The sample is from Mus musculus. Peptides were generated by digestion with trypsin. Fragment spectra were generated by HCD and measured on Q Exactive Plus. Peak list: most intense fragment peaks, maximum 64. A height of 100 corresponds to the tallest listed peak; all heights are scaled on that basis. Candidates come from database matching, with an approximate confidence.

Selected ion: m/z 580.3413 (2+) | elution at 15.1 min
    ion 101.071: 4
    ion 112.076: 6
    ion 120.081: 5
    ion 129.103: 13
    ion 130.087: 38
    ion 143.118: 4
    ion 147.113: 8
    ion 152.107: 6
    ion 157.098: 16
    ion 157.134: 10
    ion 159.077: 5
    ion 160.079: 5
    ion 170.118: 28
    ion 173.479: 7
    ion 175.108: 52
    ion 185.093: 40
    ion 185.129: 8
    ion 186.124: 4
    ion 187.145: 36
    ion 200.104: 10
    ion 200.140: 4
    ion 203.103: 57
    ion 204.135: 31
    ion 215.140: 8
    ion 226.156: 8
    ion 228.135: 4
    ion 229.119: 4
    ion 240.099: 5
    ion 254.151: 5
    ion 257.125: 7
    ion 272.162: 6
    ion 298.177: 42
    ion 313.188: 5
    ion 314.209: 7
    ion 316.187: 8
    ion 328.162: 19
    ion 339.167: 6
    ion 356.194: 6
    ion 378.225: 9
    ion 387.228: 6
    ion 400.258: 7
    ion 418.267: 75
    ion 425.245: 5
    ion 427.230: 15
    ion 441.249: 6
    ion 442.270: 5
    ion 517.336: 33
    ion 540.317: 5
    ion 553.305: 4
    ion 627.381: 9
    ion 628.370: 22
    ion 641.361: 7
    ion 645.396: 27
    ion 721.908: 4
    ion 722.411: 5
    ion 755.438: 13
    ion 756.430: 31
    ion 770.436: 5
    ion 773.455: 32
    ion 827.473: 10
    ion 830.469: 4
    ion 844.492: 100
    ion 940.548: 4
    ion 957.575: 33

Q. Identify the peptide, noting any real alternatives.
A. TTIAQQVK[hydroxyisobutyryl]GK
ID confidence: 0.90
Close rivals: none in contention

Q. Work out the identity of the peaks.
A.
- y1, 147.113
- y2, 204.135
- y3, 418.267
- y4, 517.336
- y5, 645.396
- y6, 773.455
- y7, 844.492
- y8, 957.575
- b2, 203.103
- b3, 316.187
- b4, 387.228
- y1-H2O, 129.103
- y1-NH3, 130.087
- y2-H2O, 186.124
- y3-H2O, 400.258
- y5-NH3, 628.370
- y6-NH3, 756.430
- y7-NH3, 827.473
- y8-NH3, 940.548
- b2-H2O, 185.093
- b3-H2O, 298.177
- a2, 175.108
- internal IA-CO, 157.134
- internal IA, 185.129
- internal TI-CO, 187.145
- internal AQ, 200.104
- internal QV-CO, 200.140
- internal TI, 215.140
- internal QV, 228.135
- internal QQ, 257.125
- internal K[hydroxyisobutyryl]G, 272.162
- internal IAQ, 313.188
- internal VK[hydroxyisobutyryl], 314.209
- internal AQQ, 328.162
- internal QQV, 356.194
- internal AQQV, 427.230
- internal IAQQ, 441.249
- internal QVK[hydroxyisobutyryl], 442.270
- imm(Q), 101.071